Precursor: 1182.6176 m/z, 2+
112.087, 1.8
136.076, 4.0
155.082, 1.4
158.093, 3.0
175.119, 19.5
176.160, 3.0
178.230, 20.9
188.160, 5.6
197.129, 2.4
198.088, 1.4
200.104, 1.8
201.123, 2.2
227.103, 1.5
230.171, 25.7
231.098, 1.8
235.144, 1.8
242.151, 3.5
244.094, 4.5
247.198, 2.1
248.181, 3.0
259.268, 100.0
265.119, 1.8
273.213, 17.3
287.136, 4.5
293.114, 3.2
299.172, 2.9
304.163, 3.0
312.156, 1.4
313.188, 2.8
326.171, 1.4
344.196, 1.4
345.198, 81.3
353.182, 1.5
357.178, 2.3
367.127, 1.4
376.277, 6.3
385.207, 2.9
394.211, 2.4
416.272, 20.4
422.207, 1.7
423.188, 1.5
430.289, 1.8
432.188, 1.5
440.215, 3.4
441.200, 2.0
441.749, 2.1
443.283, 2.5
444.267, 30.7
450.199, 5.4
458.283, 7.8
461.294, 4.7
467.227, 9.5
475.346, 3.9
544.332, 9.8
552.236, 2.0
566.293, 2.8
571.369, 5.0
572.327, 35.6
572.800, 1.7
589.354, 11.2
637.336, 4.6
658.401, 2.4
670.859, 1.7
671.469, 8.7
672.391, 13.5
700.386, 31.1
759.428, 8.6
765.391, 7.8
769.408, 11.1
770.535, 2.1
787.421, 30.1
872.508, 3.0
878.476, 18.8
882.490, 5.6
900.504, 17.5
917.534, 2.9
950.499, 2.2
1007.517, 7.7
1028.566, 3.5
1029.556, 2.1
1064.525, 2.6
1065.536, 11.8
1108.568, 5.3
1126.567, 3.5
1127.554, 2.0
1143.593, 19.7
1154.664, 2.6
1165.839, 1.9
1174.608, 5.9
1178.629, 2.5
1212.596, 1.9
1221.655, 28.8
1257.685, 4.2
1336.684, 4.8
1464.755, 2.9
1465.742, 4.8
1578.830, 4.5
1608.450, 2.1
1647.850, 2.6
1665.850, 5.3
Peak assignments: 175.119 [y1]; 304.163 [y2]; 467.227 [y3]; 566.293 [y4]; 637.336 [y5]; 765.391 [y6]; 878.476 [y7]; 1007.517 [y8]; 1108.568 [y9]; 1221.655 [y10]; 1336.684 [y11]; 1464.755 [y12]; 345.198 [b1]; 444.267 [b2]; 572.327 [b3]; 700.386 [b4]; 787.421 [b5]; 900.504 [b6]; 1028.566 [b7]; 1143.593 [b8]; 158.093 [y1-NH3]; 287.136 [y2-NH3]; 450.199 [y3-NH3]; 1647.850 [y14-NH3]; 769.408 [b5-H2O]; 882.490 [b6-H2O]; 1126.567 [b8-NH3]; 416.272 [a2]; 544.332 [a3]; 672.391 [a4]; 759.428 [a5]; 872.508 [a6]; 200.104 [int QA]; 201.123 [int SI]; 231.098 [int TE]; 242.151 [int IQ]; 244.094 [int QD]; 265.119 [int YE-CO]; 293.114 [int YE]; 299.172 [int QAV]; 313.188 [int LQA]; 357.178 [int IQD]; 112.087 [immonium R-NH3]; 136.076 [immonium Y]; 230.171 [intact tag]
Possible identities: {"[TMT6plex]-DVQQSIQDLTELQAVYER": 0.99}
Mods: a TMT 6/10/11-plex tag on the N-terminus; Formula: C99[13C]4H167N26[15N]O36; Explained intensity: 63%; Bond coverage: 17 of 17; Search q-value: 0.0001; Source protein: Spore coat protein F-like protein YraG (yraG, O07919); Measured neutral mass: 2363.221 Da; Order not shown by the fragments: none

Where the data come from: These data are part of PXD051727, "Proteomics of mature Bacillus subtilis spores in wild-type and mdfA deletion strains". Species: Bacillus subtilis PY79. Experimental condition: strain: PY79; material: mature spores; extract: high pH reversed-phase peptide fraction; fraction: 3. Digested with trypsin. Acquired on Orbitrap Fusion.